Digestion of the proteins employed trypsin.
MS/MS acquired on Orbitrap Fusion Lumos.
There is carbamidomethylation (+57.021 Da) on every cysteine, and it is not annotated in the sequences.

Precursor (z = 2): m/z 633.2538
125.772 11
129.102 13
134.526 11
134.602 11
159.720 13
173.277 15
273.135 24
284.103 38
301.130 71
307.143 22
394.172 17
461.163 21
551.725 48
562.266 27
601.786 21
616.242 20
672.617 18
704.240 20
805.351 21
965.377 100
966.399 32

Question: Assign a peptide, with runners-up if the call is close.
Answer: YHCENPASCK, probability 99%

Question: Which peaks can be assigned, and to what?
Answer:
* 307.143 = y2
* 394.172 = y3
* 562.266 = y5
* 805.351 = y7
* 965.377 = y8
* 551.725 = y9²⁺
* 301.130 = b2
* 461.163 = b3
* 704.240 = b5
* 129.102 = y1-H2O
* 273.135 = a2

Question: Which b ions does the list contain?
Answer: b2, b3 and b5.

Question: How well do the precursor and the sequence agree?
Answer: With a calculated m/z of 633.2555, the error comes to -2.7 ppm.

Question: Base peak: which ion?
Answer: The identity of the m/z 965.377 peak is y8: the last 8 residues (CENPASCK), charge 1+.